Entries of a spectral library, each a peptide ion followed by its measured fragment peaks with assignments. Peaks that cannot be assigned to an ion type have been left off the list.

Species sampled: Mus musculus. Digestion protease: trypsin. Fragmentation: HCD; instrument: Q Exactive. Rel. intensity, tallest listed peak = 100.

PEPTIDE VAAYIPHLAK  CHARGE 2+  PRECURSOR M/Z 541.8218
84.08 4 (imm K-NH3)
86.10 30 (imm L/I)
129.10 6 (y1-H2O)
130.09 3 (y1-NH3)
136.08 6 (imm Y)
143.12 20 (a2)
147.11 6 (y1)
171.11 25 (b2)
201.12 100 (y2-NH3)
242.15 9 (b3)
306.14 3 (internal AAY)
433.26 9 (b8++)
532.82 13 (prec-H2O++)
565.35 29 (y5)
678.43 7 (y6)
841.49 6 (y7)
912.53 9 (y8)
Estimated confidence: 0.99

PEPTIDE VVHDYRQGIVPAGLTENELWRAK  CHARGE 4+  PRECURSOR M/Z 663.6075
199.14 8 (b2)
226.12 22 (b4++)
253.09 15 (internal HD)
336.20 19 (b3)
339.20 9 (internal PAGL)
374.25 15 (y3)
451.23 10 (b4)
458.75 11 (y7++)
478.24 15 (b8++)
495.60 12 (y13+++)
523.28 9 (y8++)
534.78 36 (b9++)
560.33 46 (y4)
569.29 12 (internal PAGLTE)
573.80 17 (y9++)
584.32 49 (b10++)
614.07 68 (y21++++)
614.32 100 (y21++++ M+1)
638.84 15 (y22++++)
639.09 16 (y22++++ M+1)
658.85 9 (y11++)
659.35 14 (prec-NH3++++)
668.36 12 (b12++)
673.42 40 (y5)
694.37 8 (y12++)
696.87 50 (b13++)
734.40 35 (y19+++)
742.90 69 (y13++)
753.42 15 (b14++)
772.74 28 (y20+++)
792.43 9 (y14++)
794.94 9 (b15-H2O++)
802.46 24 (y6)
818.43 62 (y21+++)
899.47 12 (y7-NH3)
916.50 43 (y7)
1028.52 9 (y8-NH3)
1045.54 25 (y8)
1068.56 20 (b9)
1146.59 26 (y9)
1167.63 47 (b10)
1484.79 12 (y13)
Estimated confidence: 0.99

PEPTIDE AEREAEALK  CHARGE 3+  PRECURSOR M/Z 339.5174
84.05 47 (imm E-H2O)
84.08 83 (imm K-NH3)
86.10 100 (imm L/I)
102.06 57 (imm E)
112.09 15 (imm R-NH3)
129.10 81 (y1-H2O)
130.09 69 (y1-NH3)
147.11 95 (y1)
173.09 27 (a2)
201.09 15 (b2)
260.20 23 (y2)
331.23 23 (y3)
399.73 14 (y7-H2O++)
408.73 28 (y7++)
442.27 15 (y4-H2O)
458.24 14 (a4)
460.28 14 (y4)
464.25 36 (y8-H2O++)
473.26 54 (y8++)
486.23 23 (b4)
557.27 22 (b5)
658.32 22 (a6)
686.32 19 (b6)
Estimated confidence: 0.99